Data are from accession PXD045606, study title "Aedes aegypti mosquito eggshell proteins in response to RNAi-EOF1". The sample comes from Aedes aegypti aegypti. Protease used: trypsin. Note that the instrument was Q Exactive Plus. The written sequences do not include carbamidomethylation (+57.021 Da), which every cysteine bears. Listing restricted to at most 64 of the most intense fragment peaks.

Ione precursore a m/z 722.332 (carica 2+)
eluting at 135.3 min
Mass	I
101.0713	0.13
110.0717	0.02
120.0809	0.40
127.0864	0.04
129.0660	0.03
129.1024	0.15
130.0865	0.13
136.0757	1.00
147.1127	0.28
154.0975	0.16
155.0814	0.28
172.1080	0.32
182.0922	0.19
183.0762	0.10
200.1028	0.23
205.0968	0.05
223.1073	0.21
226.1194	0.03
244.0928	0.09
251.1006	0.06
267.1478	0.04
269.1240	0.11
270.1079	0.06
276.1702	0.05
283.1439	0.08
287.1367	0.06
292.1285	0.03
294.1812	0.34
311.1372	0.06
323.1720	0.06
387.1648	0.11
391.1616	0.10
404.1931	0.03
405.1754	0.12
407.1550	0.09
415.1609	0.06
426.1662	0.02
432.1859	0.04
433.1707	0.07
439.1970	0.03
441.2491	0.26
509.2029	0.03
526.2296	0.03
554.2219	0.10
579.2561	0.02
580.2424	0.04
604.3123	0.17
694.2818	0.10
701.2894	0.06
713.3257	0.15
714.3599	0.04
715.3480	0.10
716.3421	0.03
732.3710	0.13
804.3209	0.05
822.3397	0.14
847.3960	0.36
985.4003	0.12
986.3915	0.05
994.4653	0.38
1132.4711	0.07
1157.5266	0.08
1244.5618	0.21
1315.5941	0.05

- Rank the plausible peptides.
  QASYFDQYFFK (99%)

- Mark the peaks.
  * 101.0713 = a1
* 120.0809 = Imm-F
* 129.1024 = y1-H2O
* 130.0865 = y1-NH3
* 136.0757 = Imm-Y
* 147.1127 = y1
* 172.1080 = a2
* 182.0922 = b2-H2O
* 183.0762 = b2-NH3
* 200.1028 = b2
* 223.1073 = internal SY-CO
* 244.0928 = internal DQ
* 251.1006 = internal SY
* 269.1240 = b3-H2O
* 270.1079 = b3-NH3
* 276.1702 = y2-H2O
* 283.1439 = internal YF-CO
* 287.1367 = b3
* 292.1285 = internal QY
* 294.1812 = y2
* 311.1372 = internal YF
* 391.1616 = internal FDQ
* 407.1550 = internal DQY
* 426.1662 = internal YFD
* 432.1859 = b4-H2O
* 433.1707 = b4-NH3
* 439.1970 = internal QYF
* 441.2491 = y3
* 554.2219 = internal YFDQ
* 579.2561 = b5-H2O
* 580.2424 = b5-NH3
* 604.3123 = y4
* 694.2818 = b6-H2O
* 713.3257 = p-H2O++
* 715.3480 = y5-NH3
* 732.3710 = y5
* 822.3397 = b7-H2O
* 847.3960 = y6
* 985.4003 = b8-H2O
* 986.3915 = b8-NH3
* 994.4653 = y7
* 1132.4711 = b9-H2O
* 1157.5266 = y8
* 1244.5618 = y9
* 1315.5941 = y10

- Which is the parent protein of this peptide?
  AAEL006126-PA (AaeL_AAEL006126, Q177I5), residues 1561 to 1571 (other genes whose proteins hold it: 2).